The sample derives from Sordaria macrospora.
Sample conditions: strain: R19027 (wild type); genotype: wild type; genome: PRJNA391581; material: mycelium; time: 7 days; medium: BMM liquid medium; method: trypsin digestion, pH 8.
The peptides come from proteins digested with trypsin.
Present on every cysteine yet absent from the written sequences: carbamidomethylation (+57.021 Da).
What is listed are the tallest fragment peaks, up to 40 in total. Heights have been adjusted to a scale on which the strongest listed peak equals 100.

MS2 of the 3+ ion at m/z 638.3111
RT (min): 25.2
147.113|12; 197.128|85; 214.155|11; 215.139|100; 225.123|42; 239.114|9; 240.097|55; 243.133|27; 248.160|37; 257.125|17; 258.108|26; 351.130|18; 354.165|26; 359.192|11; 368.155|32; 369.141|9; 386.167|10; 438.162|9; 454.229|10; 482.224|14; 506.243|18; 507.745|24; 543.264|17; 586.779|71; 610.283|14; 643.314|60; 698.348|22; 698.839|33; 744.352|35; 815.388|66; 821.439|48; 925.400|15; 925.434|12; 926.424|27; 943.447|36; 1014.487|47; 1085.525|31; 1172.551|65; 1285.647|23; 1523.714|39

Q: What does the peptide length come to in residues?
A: The peptide is 17 residues long.

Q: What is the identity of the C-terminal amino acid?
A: K (lysine).

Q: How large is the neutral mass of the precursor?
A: The m/z less the proton mass (1.00728), all multiplied by 3, is 1911.911 Da.

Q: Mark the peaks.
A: y1 147.113, a2 215.139, b2-H2O 225.123, internal-TH 239.114, internal-EQ-H2O 240.097, b2 243.133, y2 248.160, internal-QQ 257.125, internal-EQ 258.108, b3-H2O 354.165, y3-H2O 359.192, internal-THE 368.155, internal-EQQ 386.167, b4-H2O 482.224, y4 506.243, y9 2+ 507.745, y10 2+ 543.264, y11 2+ 586.779, b5-H2O 610.283, y13-H2O 2+ 698.348, y13-NH3 2+ 698.839, y6 744.352, y7 815.388, y8-H2O 925.434, y8-NH3 926.424, y8 943.447, y9 1014.487, y10 1085.525, y11 1172.551, y12 1285.647

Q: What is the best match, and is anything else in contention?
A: ELEQQLSAAQATHEETK (99%)

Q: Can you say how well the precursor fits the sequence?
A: With a calculated m/z of 638.3131, the error comes to -3.1 ppm.

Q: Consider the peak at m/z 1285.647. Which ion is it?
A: The peak at m/z 1285.647 comes from y12, that is, the last 12 residues (LSAAQATHEETK), charge 1+.